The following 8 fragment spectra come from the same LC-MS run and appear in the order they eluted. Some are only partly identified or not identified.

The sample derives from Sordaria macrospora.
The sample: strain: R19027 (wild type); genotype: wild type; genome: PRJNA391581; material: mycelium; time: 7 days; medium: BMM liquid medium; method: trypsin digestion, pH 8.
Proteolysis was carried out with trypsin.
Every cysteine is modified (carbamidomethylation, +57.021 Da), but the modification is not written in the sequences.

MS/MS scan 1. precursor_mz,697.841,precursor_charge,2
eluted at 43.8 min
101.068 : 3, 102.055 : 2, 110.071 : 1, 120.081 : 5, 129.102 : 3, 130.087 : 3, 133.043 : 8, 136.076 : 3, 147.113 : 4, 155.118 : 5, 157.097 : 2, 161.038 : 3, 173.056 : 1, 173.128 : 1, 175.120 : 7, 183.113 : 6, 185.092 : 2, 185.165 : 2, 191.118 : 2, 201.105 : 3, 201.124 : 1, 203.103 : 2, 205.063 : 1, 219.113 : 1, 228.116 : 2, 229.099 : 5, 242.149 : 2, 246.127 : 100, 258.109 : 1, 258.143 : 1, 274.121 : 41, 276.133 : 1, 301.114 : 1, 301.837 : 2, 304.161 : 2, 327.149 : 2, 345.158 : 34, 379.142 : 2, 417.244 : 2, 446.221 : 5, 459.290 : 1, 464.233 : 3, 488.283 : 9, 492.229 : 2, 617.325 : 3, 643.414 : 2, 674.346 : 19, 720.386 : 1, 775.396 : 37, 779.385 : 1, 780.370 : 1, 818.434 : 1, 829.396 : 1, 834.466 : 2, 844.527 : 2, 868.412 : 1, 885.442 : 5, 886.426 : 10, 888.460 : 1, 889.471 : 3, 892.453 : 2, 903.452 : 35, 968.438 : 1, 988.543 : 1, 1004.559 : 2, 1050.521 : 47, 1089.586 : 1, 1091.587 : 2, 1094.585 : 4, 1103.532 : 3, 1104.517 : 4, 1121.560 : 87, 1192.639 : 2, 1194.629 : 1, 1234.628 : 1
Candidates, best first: {"CIAFQTGEALER": "confident"}
Mods: only the fixed ones; Bonds covered: 11 of 11; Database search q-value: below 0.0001; Measured neutral mass: 1393.667 Da
Matched peaks: 246.127 (a2), 1121.560 (y10), 1050.521 (y9), 274.121 (b2), 775.396 (y7), 903.452 (y8), 345.158 (b3), 674.346 (y6), 886.426 (y8-NH3), 488.283 (y4), 133.043 (a1), 175.120 (y1), 120.081 (F immonium), 885.442 (y8-H2O), 617.325 (y5), 464.233 (a4), 304.161 (y2), 191.118 (internal AF-CO), 102.055 (E immonium), 327.149 (b3-H2O), 417.244 (y3), 492.229 (b4), 258.109 (internal GEA), 1234.628 (y11), 219.113 (internal AF), 276.133 (internal FQ)

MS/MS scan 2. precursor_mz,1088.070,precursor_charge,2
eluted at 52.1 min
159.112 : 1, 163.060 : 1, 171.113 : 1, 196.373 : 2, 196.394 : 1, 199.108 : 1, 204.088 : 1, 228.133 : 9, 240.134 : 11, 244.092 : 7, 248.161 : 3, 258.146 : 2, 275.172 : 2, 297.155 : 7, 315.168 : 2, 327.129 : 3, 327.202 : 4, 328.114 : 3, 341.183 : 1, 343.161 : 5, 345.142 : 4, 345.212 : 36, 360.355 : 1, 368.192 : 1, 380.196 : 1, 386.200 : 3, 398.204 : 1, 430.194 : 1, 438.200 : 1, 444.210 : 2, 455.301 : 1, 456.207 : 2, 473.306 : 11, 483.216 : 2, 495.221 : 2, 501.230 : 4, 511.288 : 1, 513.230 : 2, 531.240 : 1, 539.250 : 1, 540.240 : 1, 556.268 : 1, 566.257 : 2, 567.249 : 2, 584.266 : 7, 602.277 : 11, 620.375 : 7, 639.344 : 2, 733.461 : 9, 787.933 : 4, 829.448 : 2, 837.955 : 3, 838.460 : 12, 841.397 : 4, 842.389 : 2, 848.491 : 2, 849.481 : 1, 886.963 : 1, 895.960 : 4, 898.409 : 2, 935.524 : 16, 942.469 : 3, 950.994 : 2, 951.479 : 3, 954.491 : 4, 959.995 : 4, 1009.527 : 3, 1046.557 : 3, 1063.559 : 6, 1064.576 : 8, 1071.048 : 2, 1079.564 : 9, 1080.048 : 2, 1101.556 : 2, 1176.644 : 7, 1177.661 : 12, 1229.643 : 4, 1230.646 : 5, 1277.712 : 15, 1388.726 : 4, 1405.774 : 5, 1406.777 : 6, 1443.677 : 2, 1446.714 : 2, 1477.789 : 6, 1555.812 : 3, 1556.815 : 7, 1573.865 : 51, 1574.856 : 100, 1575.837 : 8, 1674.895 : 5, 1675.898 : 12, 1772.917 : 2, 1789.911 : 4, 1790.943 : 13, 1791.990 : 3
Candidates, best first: {"ASVQDTPAQTLQSDIFKPTK": "confident"}
Mods: none; Bonds covered: 15 of 19; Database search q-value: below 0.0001; Measured neutral mass: 2174.125 Da
Matched peaks: 1573.865 (y14), 345.212 (y3), 935.524 (y8), 1277.712 (y11), 473.306 (y4), 240.134 (b3-H2O), 602.277 (b6), 1079.564 (precursor-NH3^2), 228.133 (internal VQ), 733.461 (y6), 244.092 (internal QD), 297.155 (internal PAQ), 1176.644 (y10), 1556.815 (y14-NH3), 620.375 (y5), 584.266 (b6-H2O), 1406.777 (y12 isotope), 1063.559 (y9), 343.161 (internal VQD), 1405.774 (y12), 1674.895 (y15), 345.142 (internal QDT), 1789.911 (y16), 501.230 (b5), 1388.726 (y12-NH3), 327.202 (y3-H2O), 386.200 (b4), 327.129 (internal QDT-H2O), 248.161 (y2), 837.955 (y15^2), 1046.557 (y9-NH3), 315.168 (internal SVQ), 483.216 (b5-H2O), 444.210 (internal VQDT), 829.448 (y15-NH3^2), 258.146 (b3), 639.344 (internal PAQTLQ), 1772.917 (y16-NH3), 950.994 (y17-NH3^2), 898.409 (b9), 848.491 (y7), 886.963 (y16-NH3^2), 398.204 (internal TPAQ), 455.301 (y4-H2O), 199.108 (internal TP), 368.192 (b4-H2O), 171.113 (internal TP-CO), 511.288 (internal PAQTL), 430.194 (internal SVQD)

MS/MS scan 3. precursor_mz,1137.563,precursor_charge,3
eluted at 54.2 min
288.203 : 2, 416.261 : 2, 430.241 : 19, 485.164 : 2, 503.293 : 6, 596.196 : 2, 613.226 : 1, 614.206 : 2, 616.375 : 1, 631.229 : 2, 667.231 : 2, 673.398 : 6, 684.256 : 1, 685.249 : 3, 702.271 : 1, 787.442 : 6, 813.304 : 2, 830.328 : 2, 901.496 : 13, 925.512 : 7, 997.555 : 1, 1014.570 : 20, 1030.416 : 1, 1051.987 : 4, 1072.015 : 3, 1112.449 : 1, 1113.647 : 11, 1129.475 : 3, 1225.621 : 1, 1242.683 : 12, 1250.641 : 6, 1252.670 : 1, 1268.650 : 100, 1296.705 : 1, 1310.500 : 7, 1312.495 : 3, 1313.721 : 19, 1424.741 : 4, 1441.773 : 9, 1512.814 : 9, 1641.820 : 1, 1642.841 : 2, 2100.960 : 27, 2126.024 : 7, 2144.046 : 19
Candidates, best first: {"GSADGNEAQAEVLNNGLSQIRAFDISNLTSSTK via the M+3 peak": "tentative", "GSADGNEAQAEVLNN(+0.98)GLSQIRAFDISNLTSSTK via the M+2 peak": "doubtful"}
Measured neutral mass: 3409.667 Da (M+3 peak)
Matched peaks under the best match: 1129.475 (b12), 685.249 (b8-NH3), 614.206 (b7-NH3), 830.328 (b9), 631.229 (b7), 485.164 (b6-NH3), 813.304 (b9-NH3), 702.271 (b8), 1112.449 (b12-NH3), 1030.416 (b11), 684.256 (b8-H2O), 613.226 (b7-H2O)

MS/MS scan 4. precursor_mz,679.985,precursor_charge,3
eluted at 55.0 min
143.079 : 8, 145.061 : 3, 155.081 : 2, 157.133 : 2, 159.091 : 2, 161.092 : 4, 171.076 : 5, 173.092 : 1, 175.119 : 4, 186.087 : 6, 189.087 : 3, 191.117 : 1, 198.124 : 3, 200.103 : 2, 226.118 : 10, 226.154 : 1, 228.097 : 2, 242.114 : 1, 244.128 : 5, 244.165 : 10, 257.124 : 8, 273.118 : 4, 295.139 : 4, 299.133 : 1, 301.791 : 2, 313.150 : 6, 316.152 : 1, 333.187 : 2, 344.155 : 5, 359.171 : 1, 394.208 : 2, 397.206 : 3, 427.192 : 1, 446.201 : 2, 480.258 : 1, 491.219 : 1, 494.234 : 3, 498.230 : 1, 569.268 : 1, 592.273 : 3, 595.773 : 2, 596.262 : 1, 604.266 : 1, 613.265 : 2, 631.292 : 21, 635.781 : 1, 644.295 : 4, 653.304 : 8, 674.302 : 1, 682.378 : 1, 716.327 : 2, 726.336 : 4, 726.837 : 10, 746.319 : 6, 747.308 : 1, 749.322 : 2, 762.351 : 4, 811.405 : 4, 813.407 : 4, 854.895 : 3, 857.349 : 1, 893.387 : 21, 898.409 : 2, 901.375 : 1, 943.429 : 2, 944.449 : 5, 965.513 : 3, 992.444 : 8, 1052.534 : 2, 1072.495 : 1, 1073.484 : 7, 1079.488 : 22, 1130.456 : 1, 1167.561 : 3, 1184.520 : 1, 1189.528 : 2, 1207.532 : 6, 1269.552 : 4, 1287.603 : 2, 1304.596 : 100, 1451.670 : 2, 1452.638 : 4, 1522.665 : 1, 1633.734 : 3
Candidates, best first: {"AATSGQAFPQSVFDHW(+3.99)ER": "fairly confident"}
Mods: oxidation to kynurenine on W16; Bonds covered: 9 of 17; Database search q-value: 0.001; Measured neutral mass: 2036.933 Da
Matched peaks: 1304.596 (y10), 1079.488 (y8), 631.292 (y4), 893.387 (y6), 226.118 (b3-H2O), 257.124 (internal GQA), 313.150 (b4-H2O), 746.319 (y5), 186.087 (internal GQ), 171.076 (internal TS-H2O), 244.128 (b3), 344.155 (internal SGQA), 175.119 (y1), 726.336 (y11^2), 273.118 (internal SGQ), 644.295 (y10-NH3^2), 161.092 (internal TS-CO), 1633.734 (y13-NH3), 189.087 (internal TS), 145.061 (internal SG), 494.234 (y3), 716.327 (b8-H2O), 200.103 (internal QA), 159.091 (W immonium), 1451.670 (y11), 1189.528 (y9-H2O), 155.081 (internal AT-H2O), 569.268 (b7-H2O), 173.092 (internal AT), 316.152 (y4^2), 674.302 (precursor-NH3^3), 498.230 (b6-H2O)

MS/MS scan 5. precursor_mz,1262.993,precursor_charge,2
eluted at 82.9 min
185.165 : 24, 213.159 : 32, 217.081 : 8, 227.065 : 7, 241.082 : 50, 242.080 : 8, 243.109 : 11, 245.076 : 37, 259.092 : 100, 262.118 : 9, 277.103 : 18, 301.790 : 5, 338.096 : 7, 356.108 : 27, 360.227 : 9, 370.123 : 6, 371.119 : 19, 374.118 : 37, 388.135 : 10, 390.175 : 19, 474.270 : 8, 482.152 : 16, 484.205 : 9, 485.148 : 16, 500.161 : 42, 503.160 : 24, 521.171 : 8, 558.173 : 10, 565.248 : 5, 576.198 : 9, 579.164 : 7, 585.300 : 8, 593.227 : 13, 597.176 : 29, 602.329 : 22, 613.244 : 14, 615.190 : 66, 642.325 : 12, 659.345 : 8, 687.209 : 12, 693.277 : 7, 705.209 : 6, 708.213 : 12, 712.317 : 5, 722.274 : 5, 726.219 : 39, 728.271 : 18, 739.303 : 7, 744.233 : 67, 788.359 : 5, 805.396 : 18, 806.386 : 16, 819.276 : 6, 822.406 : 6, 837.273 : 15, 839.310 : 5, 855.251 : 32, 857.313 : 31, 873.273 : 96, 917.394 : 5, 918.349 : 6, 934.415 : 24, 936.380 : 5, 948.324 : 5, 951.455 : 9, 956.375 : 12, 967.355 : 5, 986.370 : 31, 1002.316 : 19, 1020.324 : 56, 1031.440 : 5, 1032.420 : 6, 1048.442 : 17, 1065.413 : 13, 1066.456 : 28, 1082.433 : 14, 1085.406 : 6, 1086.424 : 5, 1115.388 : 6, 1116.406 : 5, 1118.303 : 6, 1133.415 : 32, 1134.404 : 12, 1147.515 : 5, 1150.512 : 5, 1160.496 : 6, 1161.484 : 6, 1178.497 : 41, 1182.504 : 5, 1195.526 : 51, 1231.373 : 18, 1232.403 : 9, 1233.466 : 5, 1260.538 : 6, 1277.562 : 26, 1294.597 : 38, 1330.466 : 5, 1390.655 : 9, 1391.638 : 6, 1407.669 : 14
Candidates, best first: {"VIFNQGYEDEVIGS(+79.97)DEEDEEE": "fairly confident"}
Mods: phosphorylation on S14; Bonds covered: 12 of 20; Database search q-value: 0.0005; Measured neutral mass: 2523.971 Da
Matched peaks: 259.092 (y2-H2O), 1020.324 (y9-H3PO4), 1195.526 (b10), 1178.497 (b10-NH3), 1294.597 (b11), 374.118 (internal EDE), 213.159 (b2), 1133.415 (y10-H3PO4), 356.108 (internal EDE-H2O), 1277.562 (b11-NH3), 503.160 (y4-H2O), 185.165 (a2), 602.329 (b5), 390.175 (internal FNQ), 277.103 (y2), 1407.669 (b12), 642.325 (b6-NH3), 388.135 (y3-H2O), 1390.655 (b12-NH3), 951.455 (b8), 360.227 (b3), 659.345 (b6), 585.300 (b5-NH3), 521.171 (y4), 474.270 (b4), 822.406 (b7), 1118.303 (y9), 1330.466 (y11)

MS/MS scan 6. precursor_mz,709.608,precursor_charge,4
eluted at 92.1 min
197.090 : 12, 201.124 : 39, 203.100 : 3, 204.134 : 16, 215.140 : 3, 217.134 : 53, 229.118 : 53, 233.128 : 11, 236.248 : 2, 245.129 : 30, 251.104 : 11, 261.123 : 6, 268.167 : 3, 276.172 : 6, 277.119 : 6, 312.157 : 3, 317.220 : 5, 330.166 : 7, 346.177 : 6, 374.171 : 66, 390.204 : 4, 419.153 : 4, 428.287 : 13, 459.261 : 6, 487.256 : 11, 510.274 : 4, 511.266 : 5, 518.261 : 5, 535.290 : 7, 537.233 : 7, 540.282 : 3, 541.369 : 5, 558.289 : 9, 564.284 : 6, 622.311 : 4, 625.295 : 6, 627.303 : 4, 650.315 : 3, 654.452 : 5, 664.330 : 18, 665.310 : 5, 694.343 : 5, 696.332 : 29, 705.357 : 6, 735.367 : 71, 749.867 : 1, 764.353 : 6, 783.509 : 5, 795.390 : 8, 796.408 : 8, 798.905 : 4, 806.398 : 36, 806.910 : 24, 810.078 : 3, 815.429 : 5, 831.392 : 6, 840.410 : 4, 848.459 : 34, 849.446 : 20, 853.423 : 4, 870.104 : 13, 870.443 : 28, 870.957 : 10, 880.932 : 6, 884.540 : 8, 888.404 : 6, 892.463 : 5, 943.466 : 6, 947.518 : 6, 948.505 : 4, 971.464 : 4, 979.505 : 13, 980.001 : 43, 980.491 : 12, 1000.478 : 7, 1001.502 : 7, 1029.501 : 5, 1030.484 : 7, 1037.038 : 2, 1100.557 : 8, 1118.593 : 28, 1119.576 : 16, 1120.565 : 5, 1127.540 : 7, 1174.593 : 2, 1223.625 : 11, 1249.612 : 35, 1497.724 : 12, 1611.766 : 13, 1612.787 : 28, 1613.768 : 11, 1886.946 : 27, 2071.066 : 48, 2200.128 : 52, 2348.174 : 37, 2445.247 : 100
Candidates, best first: {"LDYPFEIAFKPQHMGNVLAEW(+31.99)LGK": "fairly confident"}
Mods: dioxidation on W21; Bonds covered: 17 of 23; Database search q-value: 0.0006; Measured neutral mass: 2834.403 Da
Matched peaks: 735.367 (y6), 374.171 (b3-H2O), 229.118 (b2), 217.134 (internal PF-CO), 2200.128 (y19), 2071.066 (y18), 201.124 (a2), 806.398 (y14^2), 1249.612 (y11), 848.459 (y7), 245.129 (internal PF), 1118.593 (y10), 870.443 (y15^2), 1886.946 (y16), 664.330 (y5), 204.134 (y2), 1611.766 (y14), 979.505 (y17^2), 1497.724 (y13-NH3), 487.256 (internal PFEI), 233.128 (internal YP-CO), 558.289 (internal PFEIA), 1100.557 (y19^2), 537.233 (internal YPFE), 535.290 (y4), 277.119 (internal FE), 705.357 (precursor-NH3^4), 261.123 (internal YP), 947.518 (y8), 276.172 (internal FK), 518.261 (y4-NH3), 815.429 (y21^3), 317.220 (y3), 419.153 (internal AEW(+31.99)), 390.204 (internal FEI), 840.410 (b21^3)

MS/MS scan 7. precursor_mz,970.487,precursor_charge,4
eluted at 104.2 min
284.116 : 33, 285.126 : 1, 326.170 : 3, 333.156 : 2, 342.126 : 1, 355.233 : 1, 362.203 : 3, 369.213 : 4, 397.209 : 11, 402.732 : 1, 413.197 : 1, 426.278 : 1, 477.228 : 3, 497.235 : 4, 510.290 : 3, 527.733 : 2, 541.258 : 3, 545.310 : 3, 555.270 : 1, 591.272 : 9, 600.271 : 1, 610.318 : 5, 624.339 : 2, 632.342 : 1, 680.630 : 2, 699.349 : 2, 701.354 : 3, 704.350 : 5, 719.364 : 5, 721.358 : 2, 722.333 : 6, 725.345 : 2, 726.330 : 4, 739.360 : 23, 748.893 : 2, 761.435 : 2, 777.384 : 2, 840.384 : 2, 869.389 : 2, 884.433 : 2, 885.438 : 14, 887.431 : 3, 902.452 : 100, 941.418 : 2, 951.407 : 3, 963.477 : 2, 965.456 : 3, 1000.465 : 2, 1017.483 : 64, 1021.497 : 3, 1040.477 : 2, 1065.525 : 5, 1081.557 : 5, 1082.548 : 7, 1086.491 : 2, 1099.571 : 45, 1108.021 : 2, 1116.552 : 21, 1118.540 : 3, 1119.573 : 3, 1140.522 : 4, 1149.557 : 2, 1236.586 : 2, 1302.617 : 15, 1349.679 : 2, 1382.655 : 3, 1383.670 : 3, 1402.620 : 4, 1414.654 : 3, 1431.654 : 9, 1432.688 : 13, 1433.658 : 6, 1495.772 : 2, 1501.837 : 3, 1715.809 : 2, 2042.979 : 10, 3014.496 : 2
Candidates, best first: {"VLFGQSSPSPVPADLINDPEVGNIEWVDPTLNDSQK via the M+1 peak": "fairly confident"}
Mods: none; Bonds covered: 15 of 35; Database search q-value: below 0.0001; Measured neutral mass: 3877.919 Da (M+1 peak)
Matched peaks: 902.452 (y8), 1017.483 (y9), 1099.571 (b11), 1116.552 (y10), 1302.617 (y11), 885.438 (b9-H2O), 397.209 (internal PADL), 591.272 (y5), 1431.654 (y12), 1082.548 (b11-NH3), 610.318 (internal PEVGNI), 1081.557 (b11-H2O), 719.364 (b7), 704.350 (y6), 497.235 (internal PEVGN), 326.170 (internal PEV), 541.258 (internal PTLND), 477.228 (y4), 510.290 (internal PADLI), 362.203 (y3), 545.310 (b5), 701.354 (b7-H2O), 1414.654 (y12-NH3), 884.433 (y8-H2O), 1715.809 (y15), 1495.772 (b15), 1000.465 (y9-NH3), 963.477 (y17-H2O^2), 333.156 (internal FGQ), 632.342 (b6), 342.126 (internal DPE)

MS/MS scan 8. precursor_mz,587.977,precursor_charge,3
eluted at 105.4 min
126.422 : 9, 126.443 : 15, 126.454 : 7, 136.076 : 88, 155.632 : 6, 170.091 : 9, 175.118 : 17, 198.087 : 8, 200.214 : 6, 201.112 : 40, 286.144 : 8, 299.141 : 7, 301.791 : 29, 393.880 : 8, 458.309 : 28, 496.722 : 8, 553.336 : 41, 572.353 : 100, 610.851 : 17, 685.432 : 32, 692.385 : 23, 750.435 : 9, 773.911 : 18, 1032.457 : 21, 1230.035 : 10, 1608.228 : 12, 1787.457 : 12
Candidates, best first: {"QSYYDALTLINGLLR plus a sodium ion in place of a proton (+21.982 Da), site not determined": "fairly confident"}
Measured neutral mass: 1760.909 Da
Matched peaks: 572.353 (y5), 136.076 (Y immonium), 685.432 (y6), 458.309 (y4), 692.385 (y12^2), 773.911 (y13^2), 175.118 (y1), 610.851 (y11^2), 198.087 (b2-H2O)